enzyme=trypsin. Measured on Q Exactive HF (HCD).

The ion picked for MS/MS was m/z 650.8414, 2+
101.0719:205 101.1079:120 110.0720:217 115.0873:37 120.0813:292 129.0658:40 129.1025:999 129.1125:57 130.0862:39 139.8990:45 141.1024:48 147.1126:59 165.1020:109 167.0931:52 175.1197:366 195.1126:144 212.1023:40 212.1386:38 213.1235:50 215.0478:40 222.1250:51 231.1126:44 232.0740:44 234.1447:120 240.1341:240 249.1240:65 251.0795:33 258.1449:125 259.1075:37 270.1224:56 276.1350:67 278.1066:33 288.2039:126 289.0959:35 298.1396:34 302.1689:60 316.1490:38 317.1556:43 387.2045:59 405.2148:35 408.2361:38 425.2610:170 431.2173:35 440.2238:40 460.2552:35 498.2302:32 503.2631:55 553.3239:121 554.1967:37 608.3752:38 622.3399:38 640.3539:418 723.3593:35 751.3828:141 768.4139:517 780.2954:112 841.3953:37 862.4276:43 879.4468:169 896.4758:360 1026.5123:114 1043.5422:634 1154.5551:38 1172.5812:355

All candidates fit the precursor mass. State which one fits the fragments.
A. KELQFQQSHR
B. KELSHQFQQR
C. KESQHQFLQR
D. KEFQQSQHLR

The answer is D, KEFQQSQHLR.

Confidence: 99%
Matched peaks: 175.12: y(1), 288.20: y(2), 425.26: y(3), 553.32: y(4), 640.35: y(5), 768.41: y(6), 896.48: y(7), 1043.54: y(8), 1172.58: y(9), 258.14: b(2), 405.21: b(3), 408.24: y(3)-NH3, 622.34: y(5)-H2O, 751.38: y(6)-NH3, 879.45: y(7)-NH3, 440.22: y(7)-NH3²⁺, 1026.51: y(8)-NH3, 240.13: b(2)-H2O, 387.20: b(3)-H2O, 101.11: a(1), 276.14: int FQ, 101.07: imm Q, 110.07: imm H, 120.08: imm F, 129.11: imm R